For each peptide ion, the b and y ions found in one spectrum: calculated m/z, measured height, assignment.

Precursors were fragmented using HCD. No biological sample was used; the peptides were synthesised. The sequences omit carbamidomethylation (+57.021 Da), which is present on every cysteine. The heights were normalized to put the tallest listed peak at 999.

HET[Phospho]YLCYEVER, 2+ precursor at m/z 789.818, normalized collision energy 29
175.119,100(y1) 267.109,999(b2) 403.230,70(y3) 448.123,90(b3) 532.273,60(y4)
695.336,70(y5) 724.270,40(b5) 855.367,300(y6) 968.451,250(y7) 1131.514,400(y8)

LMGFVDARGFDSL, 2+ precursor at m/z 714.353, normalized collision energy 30
132.102,110(y1) 219.134,110(y2) 245.132,410(b2) 302.153,360(b3) 334.161,20(y3)
449.222,50(b4) 490.246,20(y9(2+)) 648.806,20(b12(2+)) 657.811,30(y12(2+)) 694.352,50(y6)
765.389,400(y7) 880.416,480(y8) 890.455,20(b8) 979.484,450(y9) 1094.545,20(b10)
1126.553,120(y10) 1183.574,999(y11) 1209.572,50(b11) 1296.604,20(b12) 1314.615,120(y12)

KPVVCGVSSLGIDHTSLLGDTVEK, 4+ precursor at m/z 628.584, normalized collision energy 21
147.113,10(y1) 321.176,30(b6(2+)) 370.710,80(b7(2+)) 381.206,60(y7(2+)) 414.226,70(b8(2+))
424.292,30(b4) 437.748,10(y8(2+)) 457.742,30(b9(2+)) 476.271,20(y4) 514.284,80(b10(2+))
533.286,40(y15(3+)) 542.795,30(b11(2+)) 562.297,20(y16(3+)) 584.323,30(b5) 591.298,90(y5)
600.317,20(y11(2+)) 622.005,10(b18(3+)) 624.330,100(y18(3+)) 641.344,160(b6) 643.337,20(y19(3+))
648.320,240(y6) 657.830,40(y12(2+)) 714.372,90(y13(2+)) 725.380,20(b14(2+)) 740.412,170(b7)
742.883,999(y14(2+)) 761.404,70(y7) 799.425,170(y15(2+)) 819.419,80(b16(2+)) 827.444,40(b8)
842.941,180(y16(2+)) 875.961,200(b17(2+)) 886.457,380(y17(2+)) 914.476,80(b9) 932.503,10(b18(2+))
964.502,10(y19(2+))

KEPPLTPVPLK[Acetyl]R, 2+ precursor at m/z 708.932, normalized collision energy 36
175.119,80(y1) 258.145,110(b2) 355.198,30(b3) 376.245,30(y6(2+)) 426.769,50(y7(2+))
531.837,80(y9(2+)) 555.361,220(y4) 565.334,10(b5) 580.364,999(y10(2+)) 654.430,30(y5)
666.382,10(b6) 751.482,869(y6) 852.530,310(y7) 965.614,180(y8) 1062.667,380(y9)
1159.720,200(y10) 1288.762,30(y11)

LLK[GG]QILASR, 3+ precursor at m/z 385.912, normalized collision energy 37
175.119,420(y1) 227.175,110(b2) 235.160,10(b3(2+)) 262.151,190(y2) 333.188,999(y3)
446.272,749(y4) 469.313,180(b3) 559.356,200(y5) 597.372,50(b4) 687.415,110(y6)
710.456,10(b5)

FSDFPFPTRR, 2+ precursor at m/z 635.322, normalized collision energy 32
175.119,140(y1) 235.108,50(b2) 338.698,10(y5(2+)) 350.135,190(b3) 387.224,170(y6(2+))
460.759,999(y7(2+)) 497.203,20(b4) 518.272,40(y8(2+)) 529.320,60(y4) 561.788,40(y9(2+))
594.256,20(b5) 676.389,30(y5) 773.442,100(y6) 1095.526,30(b9)

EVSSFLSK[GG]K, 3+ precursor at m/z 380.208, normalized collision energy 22
147.113,50(y1) 229.118,60(b2) 238.645,70(y3(2+)) 295.187,90(y4(2+)) 368.721,320(y5(2+))
389.251,90(y2) 403.182,20(b4) 412.237,200(y6(2+)) 455.753,500(y7(2+)) 476.283,999(y3)
550.251,30(b5) 589.367,599(y4) 736.435,290(y5) 823.467,20(y6)